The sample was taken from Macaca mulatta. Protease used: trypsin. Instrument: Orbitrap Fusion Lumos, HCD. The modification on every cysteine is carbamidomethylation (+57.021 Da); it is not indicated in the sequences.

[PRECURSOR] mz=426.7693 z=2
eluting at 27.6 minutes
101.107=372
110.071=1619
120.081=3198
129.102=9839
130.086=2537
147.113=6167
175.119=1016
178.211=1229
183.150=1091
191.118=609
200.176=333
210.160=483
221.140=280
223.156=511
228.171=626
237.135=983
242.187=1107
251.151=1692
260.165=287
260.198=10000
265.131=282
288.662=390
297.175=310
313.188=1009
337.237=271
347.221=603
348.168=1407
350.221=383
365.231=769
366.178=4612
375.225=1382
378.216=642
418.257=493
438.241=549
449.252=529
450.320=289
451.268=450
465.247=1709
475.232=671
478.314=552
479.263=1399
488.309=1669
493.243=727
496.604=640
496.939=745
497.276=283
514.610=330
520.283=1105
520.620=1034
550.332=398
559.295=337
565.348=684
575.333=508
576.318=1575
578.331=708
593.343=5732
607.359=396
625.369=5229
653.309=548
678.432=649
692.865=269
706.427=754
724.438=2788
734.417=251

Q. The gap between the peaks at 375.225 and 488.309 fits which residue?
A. The observed gap, 113.084, agrees with the residue mass of leucine or isoleucine (L/I), 113.084.

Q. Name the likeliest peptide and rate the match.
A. KVHLDIK
Certainty: near certain

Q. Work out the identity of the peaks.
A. 260.198 = y2, 129.102 = y1-H2O, 147.113 = y1, 593.343 = b5, 625.369 = y5, 366.178 = internal-HLD, 724.438 = y6, 130.086 = y1-NH3, 465.247 = internal-VHLD, 251.151 = internal-HL, 488.309 = y4, 110.071 = imm(H), 576.318 = b5-NH3, 479.263 = internal-HLDI, 375.225 = y3, 242.187 = y2-H2O, 313.188 = y5++, 237.135 = internal-VH, 365.231 = b3, 706.427 = b6, 565.348 = a5, 678.432 = a6, 228.171 = b2, 347.221 = b3-H2O, 478.314 = b4, 223.156 = internal-HL-CO, 575.333 = b5-H2O, 418.257 = p-NH3++, 210.160 = b2-H2O, 607.359 = y5-H2O, 288.662 = b5-NH3++, 350.221 = internal-VHL, 101.107 = a1, 200.176 = a2, 297.175 = b5++, 450.320 = a4, 337.237 = a3